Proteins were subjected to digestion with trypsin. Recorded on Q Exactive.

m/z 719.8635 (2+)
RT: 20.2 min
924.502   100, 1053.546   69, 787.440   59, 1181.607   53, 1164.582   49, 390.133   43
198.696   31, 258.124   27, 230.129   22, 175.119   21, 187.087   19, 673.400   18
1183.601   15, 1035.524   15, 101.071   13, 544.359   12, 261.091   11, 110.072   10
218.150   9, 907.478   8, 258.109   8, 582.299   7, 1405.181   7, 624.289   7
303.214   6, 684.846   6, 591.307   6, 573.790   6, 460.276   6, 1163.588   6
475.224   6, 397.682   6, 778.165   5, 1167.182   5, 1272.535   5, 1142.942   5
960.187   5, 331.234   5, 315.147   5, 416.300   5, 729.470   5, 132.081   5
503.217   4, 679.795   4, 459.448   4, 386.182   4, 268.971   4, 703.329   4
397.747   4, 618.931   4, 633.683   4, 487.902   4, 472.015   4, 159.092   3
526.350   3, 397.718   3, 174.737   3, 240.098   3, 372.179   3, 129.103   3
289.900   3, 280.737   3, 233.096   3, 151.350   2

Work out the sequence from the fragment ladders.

The neutral mass is 1437.712 Da for the 2+ precursor at m/z 719.8635.

y series, C-terminal residue first, counted from water plus a proton (19.018):
y1 175.119: +156.101 = R
y2 303.214: +128.095 = K
y3 416.300: +113.086 = L/I
y4 544.359: +128.059 = Q
y5 673.400: +129.041 = E
y6 787.440: +114.040 = N
y7 924.502: +137.062 = H
y8 1053.546: +129.044 = E
y9 1181.607: +128.061 = Q
Step from the final y ion to the whole peptide (MH+): 257.11 = maybe A + W, or E + Q; order not shown

Reading from the N-terminal end, the b series starts at a proton (1.007):
b2 258.124: +257.117 = maybe A + W, or E + Q; order not shown
b3 386.182: +128.058 = Q

Result: [257.117]QEHNEQLKR, incomplete where a mass is shown. I and L are not distinguished.

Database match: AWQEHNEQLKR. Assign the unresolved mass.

AW weighs 257.116, for the gap of 257.117.
The whole peptide comes to 1437.711 Da, against 1437.712 measured.

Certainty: very high, 99%
Peaks accounted for: 101.07 = immonium Q | 110.07 = immonium H | 159.09 = immonium W | 175.12 = y1 | 230.13 = a2 | 240.10 = int. QE-H2O | 258.11 = int. QE | 258.12 = b2 | 303.21 = y2 | 315.15 = int. WQ | 386.18 = b3 | 416.30 = y3 | 503.22 = b8-H2O++ | 526.35 = y4-H2O | 544.36 = y4 | 582.30 = y9-H2O++ | 591.31 = y9++ | 624.29 = b10-NH3++ | 673.40 = y5 | 787.44 = y6 | 907.48 = y7-NH3 | 924.50 = y7 | 1053.55 = y8 | 1163.59 = y9-H2O | 1164.58 = y9-NH3 | 1181.61 = y9